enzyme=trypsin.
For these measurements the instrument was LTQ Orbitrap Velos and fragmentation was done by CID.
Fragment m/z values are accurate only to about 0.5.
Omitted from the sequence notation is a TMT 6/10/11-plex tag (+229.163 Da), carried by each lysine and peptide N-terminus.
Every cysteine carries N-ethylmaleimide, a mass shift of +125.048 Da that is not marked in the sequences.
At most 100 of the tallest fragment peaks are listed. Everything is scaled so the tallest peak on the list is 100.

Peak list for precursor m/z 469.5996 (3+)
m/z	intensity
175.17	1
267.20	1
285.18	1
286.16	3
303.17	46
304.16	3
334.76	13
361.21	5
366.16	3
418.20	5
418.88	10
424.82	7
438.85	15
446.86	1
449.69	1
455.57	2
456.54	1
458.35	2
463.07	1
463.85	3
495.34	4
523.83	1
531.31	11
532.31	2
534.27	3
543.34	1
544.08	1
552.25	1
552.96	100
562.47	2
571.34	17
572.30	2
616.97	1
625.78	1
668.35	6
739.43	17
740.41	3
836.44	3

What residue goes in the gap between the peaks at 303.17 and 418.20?
The distance between the peaks is 115.03, which fits the residue mass of aspartate (D), 115.03.

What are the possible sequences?
MPLPAHLDQR
Probability: 0.99

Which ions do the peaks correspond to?
303.17 y2; 418.20 y3; 531.31 y4; 334.76 y5(2+); 836.44 y7; 418.88 y7(2+); 571.34 b3; 438.85 b6(2+); 495.34 b7(2+); 552.96 b8(2+); 739.43 y6 or b5; 463.85 p-H2O(3+); 532.31 y4 13C; 572.30 b3 13C

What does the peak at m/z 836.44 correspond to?
m/z 836.44 represents y7, namely the last 7 residues (PAHLDQR), charge 1+.

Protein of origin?
Kelch domain-containing protein 7A (Klhdc7a, A2APT9), residues 380 to 389.